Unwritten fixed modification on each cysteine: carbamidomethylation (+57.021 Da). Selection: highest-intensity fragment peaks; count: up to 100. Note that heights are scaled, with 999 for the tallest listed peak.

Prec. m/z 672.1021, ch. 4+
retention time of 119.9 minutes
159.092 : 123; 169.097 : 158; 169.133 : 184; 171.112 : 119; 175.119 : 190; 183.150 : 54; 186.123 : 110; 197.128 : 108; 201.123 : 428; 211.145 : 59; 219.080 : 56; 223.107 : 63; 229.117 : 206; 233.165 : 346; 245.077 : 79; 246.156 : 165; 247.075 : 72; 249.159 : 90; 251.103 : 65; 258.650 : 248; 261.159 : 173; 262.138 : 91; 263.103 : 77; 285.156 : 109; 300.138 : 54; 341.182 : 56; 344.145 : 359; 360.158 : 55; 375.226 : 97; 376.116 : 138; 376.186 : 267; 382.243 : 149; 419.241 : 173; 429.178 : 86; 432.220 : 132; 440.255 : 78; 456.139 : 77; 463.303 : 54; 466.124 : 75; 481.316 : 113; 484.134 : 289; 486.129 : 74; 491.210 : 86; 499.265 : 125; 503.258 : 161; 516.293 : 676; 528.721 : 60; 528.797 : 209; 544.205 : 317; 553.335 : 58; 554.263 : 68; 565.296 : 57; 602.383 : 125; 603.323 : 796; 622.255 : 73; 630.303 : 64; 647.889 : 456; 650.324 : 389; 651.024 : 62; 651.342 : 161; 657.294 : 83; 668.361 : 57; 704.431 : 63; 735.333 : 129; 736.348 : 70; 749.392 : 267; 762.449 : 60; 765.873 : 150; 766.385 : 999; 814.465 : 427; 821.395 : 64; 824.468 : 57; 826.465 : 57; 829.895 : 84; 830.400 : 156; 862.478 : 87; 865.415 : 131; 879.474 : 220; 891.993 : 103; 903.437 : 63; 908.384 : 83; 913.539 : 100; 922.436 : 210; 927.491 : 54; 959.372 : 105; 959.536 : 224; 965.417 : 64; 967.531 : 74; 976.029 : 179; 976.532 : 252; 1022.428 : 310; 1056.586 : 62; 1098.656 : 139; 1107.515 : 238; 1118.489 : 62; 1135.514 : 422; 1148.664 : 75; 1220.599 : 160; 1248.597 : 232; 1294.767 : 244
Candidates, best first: {"IFDIDMPAMEDIPVGKVPDKVLDK": 0.99}
Theoretical neutral mass: 2684.3805 Da; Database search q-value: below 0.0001; Neutral mass: 2684.379 Da
Peak labels: a2 = 233.17, b2 = 261.16, y2 = 262.14, y3 = 375.23, b3 = 376.19, y5 = 602.38, y12²⁺ = 647.89, y18³⁺ = 651.02, y13²⁺ = 704.43, b6 = 735.33, y7 = 814.47, y15²⁺ = 826.47, y16²⁺ = 891.99, b8 = 903.44, y8 = 913.54, y17²⁺ = 927.49, y18-NH3²⁺ = 967.53, y18²⁺ = 976.03, y18²⁺ M+1 = 976.53, y10 = 1098.66, y12 = 1294.77

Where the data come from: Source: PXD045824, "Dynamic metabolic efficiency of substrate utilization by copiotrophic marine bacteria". The study covers Alteromonas macleodii and Ruegeria pomeroyi DSS-3. Recorded for this sample: strain: DSS-3; material: cells; medium: acetate. Protease for the digest: trypsin. Spectrometer: Orbitrap Fusion.